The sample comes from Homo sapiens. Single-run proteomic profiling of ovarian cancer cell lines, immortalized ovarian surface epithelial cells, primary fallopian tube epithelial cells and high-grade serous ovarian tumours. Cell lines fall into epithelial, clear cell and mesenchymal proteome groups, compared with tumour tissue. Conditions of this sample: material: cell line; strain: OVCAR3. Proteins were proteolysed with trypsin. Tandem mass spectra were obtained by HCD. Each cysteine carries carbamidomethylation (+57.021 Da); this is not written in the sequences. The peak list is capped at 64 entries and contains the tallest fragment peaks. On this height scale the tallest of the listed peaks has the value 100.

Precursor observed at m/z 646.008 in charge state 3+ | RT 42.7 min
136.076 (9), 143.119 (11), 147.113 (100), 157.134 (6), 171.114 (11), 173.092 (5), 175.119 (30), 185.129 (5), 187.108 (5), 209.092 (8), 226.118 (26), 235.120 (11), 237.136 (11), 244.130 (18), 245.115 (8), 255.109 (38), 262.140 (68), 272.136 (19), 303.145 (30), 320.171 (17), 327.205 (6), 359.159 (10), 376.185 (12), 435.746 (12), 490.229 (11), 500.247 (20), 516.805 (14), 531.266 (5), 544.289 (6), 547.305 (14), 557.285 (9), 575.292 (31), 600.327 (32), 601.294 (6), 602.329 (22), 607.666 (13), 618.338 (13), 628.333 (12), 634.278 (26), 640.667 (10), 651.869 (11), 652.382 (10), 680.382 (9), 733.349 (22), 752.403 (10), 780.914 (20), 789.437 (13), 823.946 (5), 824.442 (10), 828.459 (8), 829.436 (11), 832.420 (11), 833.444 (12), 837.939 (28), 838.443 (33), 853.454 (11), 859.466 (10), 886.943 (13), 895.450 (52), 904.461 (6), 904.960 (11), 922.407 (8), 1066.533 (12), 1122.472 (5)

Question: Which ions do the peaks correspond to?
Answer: 147.113 (y1 +K), 262.140 (y2 +D), 376.185 (y3 +N), 490.229 (y5 +GG), 634.278 (y7 +GS), 733.349 (y8 +V), 832.420 (y9 +V), 1066.533 (y11 +PH), 607.666 (y17³⁺), 272.136 (b2 +DR), 500.247 (b4 +VE), 601.294 (b5 +T), 435.746 (b7²⁺ +LR), 602.329 (b10²⁺ +PHV), 651.869 (b11²⁺ +V), 680.382 (b12²⁺ +G), 752.403 (b14²⁺ +SG), 780.914 (b15²⁺ +G), 837.939 (b16²⁺ +N), 895.450 (b17²⁺ +D), 244.130 (y2-H2O), 245.115 (y2-NH3), 359.159 (y3-NH3), 823.946 (y16-H2O²⁺), 824.442 (y16-NH3²⁺), 255.109 (b2-NH3), 853.454 (b7-NH3), 544.289 (b9-NH3²⁺), 829.436 (b16-NH3²⁺), 886.943 (b17-NH3²⁺), 235.120 (internal PH), 237.136 (internal HV), 838.443 (b16²⁺+i)

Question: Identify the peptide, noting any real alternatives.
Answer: DRVETLRPHVVGSGGNDK, very strong